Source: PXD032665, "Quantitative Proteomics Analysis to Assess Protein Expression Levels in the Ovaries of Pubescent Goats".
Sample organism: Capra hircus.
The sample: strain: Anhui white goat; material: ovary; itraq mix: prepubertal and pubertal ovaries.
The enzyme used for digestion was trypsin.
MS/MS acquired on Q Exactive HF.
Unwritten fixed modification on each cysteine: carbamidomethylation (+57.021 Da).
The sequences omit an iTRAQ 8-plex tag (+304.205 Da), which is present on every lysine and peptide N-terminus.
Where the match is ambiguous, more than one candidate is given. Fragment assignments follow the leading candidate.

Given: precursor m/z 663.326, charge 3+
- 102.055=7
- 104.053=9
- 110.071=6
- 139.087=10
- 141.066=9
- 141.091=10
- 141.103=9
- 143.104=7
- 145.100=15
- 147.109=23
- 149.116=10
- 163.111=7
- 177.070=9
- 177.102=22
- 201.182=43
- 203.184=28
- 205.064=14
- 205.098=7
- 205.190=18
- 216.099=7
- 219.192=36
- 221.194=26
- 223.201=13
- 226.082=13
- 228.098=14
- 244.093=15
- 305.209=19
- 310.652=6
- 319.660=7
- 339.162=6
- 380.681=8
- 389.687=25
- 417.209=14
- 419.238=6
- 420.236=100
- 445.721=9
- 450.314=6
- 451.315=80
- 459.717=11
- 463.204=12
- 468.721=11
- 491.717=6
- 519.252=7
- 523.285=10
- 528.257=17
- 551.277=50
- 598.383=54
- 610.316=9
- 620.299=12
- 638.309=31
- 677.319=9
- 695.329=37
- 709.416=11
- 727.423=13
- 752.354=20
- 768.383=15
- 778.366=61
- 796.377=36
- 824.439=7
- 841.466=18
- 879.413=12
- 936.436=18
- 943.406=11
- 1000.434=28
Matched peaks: 102.055: imm. E, 104.053: imm. M, 177.070: int(M[Oxidation]G-CO), 177.102: int(GF-CO), 205.064: int(M[Oxidation]G), 205.098: int(GF), 216.099: int(NE-CO), 226.082: int(NE-H2O), 244.093: int(NE), 305.209: cleaved tag, 420.236: b1, 451.315: y1, 523.285: y6++, 551.277: b2, 598.383: y2, 610.316: a3, 620.299: b3-H2O, 638.309: b3, 677.319: b4-H2O, 695.329: b4, 709.416: y3-H2O, 727.423: y3, 768.383: a5, 778.366: b5-H2O, 796.377: b5, 824.439: y4-NH3, 841.466: y4, 879.413: b6-CH4SO, 936.436: b7-CH4SO, 943.406: b6, 1000.434: b7
Leading candidate: DMSGTM[Oxidation]GFNEFK (very strong)
Intensity explained: 62% | Bonds covered: 11 of 11 | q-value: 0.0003 | Order not shown by the fragments: none